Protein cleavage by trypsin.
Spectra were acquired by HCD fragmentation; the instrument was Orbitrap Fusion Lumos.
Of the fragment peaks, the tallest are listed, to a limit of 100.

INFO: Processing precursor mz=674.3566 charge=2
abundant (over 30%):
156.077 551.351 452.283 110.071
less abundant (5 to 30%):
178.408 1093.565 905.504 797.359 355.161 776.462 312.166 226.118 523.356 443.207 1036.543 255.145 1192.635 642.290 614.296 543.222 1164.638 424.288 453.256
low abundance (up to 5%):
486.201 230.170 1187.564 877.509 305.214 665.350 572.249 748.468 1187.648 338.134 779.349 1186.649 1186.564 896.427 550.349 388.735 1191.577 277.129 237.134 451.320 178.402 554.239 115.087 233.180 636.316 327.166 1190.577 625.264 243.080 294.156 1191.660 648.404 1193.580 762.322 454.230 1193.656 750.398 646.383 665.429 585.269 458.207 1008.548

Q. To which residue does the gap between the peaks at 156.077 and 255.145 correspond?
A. A residue mass of 99.068, that of valine (V), matches the observed gap of 99.068.

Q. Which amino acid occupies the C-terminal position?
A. Histidine, H.

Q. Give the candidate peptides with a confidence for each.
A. (tmtpro)-FVPQEMGVH [confident]

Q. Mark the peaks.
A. 110.071 H immonium | 156.077 y1 | 226.118 int(PQ) | 237.134 y2-H2O | 255.145 y2 | 294.156 y3-H2O | 305.214 intact tag | 312.166 y3 | 355.161 int(PQE) | 424.288 a1 | 443.207 y4 | 452.283 b1 | 454.230 int(VPQE) | 486.201 int(PQEM) | 523.356 a2 | 543.222 int(PQEMG) | 551.351 b2 | 554.239 y5-H2O | 572.249 y5 | 642.290 int(PQEMGV) | 648.404 b3 | 665.350 precursor-H2O^2+ | 748.468 a4 | 776.462 b4 | 779.349 y7-H2O | 797.359 y7 | 877.509 a5 | 896.427 y8 | 905.504 b5 | 1008.548 a6 | 1036.543 b6 | 1093.565 b7 | 1164.638 a8 | 1192.635 b8

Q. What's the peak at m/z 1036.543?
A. m/z 1036.543 = b6; the first 6 residues (FVPQEM), charge 1+.